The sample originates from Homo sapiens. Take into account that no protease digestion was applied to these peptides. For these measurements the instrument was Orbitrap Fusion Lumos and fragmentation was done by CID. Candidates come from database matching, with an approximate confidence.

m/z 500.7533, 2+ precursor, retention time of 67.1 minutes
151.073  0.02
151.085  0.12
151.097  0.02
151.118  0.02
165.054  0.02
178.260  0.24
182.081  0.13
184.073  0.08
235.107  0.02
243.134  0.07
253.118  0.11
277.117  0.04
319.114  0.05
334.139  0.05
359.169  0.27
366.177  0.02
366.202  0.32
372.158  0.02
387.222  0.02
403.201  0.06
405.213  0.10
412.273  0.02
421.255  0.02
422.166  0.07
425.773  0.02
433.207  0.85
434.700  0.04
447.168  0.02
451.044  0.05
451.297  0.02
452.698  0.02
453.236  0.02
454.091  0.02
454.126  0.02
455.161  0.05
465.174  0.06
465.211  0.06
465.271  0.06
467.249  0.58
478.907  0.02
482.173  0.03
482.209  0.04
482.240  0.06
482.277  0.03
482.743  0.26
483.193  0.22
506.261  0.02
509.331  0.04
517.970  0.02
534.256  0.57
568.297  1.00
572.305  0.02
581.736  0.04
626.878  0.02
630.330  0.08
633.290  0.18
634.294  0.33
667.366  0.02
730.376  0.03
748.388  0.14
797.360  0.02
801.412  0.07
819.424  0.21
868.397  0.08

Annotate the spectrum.
ion	m/z
y1	182.081
y2-H2O	235.107
y2	253.118
int. EF	277.117
b3	334.139
y3	366.202
int. TTIA	387.222
a4	405.213
b4	433.207
y4	467.249
a5	506.261
b5	534.256
y5	568.297
y6	667.366
b7-H2O	730.376
b7	748.388
b8-H2O	801.412
b8	819.424

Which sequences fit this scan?
GEFVTTIAY
Reliability: 0.99
Close rivals: none

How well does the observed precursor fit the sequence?
The m/z calculates to 500.7529, so the error is +0.7 ppm.

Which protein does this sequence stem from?
SWI/SNF-related matrix-associated actin-dependent regulator of chromatin subfamily B member 1 (SMARCB1, Q12824), residues 305 to 313.